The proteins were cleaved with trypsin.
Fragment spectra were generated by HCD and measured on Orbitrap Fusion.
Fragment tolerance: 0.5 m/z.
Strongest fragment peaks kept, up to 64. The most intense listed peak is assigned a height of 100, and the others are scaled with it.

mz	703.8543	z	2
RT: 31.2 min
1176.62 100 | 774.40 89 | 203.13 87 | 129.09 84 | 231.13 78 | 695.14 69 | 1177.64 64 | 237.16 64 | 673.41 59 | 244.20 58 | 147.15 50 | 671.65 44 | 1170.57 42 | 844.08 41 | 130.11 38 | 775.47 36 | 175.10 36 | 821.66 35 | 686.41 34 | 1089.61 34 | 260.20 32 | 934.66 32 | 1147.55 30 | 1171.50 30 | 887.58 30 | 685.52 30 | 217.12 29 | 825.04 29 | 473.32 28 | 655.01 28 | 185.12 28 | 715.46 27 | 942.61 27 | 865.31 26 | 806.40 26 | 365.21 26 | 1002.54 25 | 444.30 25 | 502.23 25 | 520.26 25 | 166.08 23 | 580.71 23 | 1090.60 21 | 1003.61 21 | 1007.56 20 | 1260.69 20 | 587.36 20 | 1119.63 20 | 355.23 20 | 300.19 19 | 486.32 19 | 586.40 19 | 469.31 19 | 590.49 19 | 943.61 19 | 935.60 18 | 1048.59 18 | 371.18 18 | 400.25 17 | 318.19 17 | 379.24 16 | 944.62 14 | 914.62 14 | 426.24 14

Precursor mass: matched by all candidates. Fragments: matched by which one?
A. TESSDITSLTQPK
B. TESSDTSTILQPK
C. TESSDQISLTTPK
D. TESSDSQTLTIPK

A
Match counts for b and y ions: 18 for A, 12 for B, 12 for C and 13 for D.

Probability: 99%
Annotation: {"y1-H2O": 129.09, "y1": 147.15, "a2": 203.13, "b2": 231.13, "y2": 244.20, "b3-H2O": 300.19, "b3": 318.19, "y3-NH3": 355.23, "y8^2+": 444.30, "y4": 473.32, "b5-H2O": 502.23, "b5": 520.26, "y5": 586.40, "y6": 673.41, "precursor-H2O^2+": 695.14, "y7": 774.40, "y7 13C": 775.47, "y8": 887.58, "y9": 1002.54, "a10": 1007.56, "y10": 1089.61, "y10 13C": 1090.60, "y11": 1176.62, "y11 13C": 1177.64, "b12": 1260.69}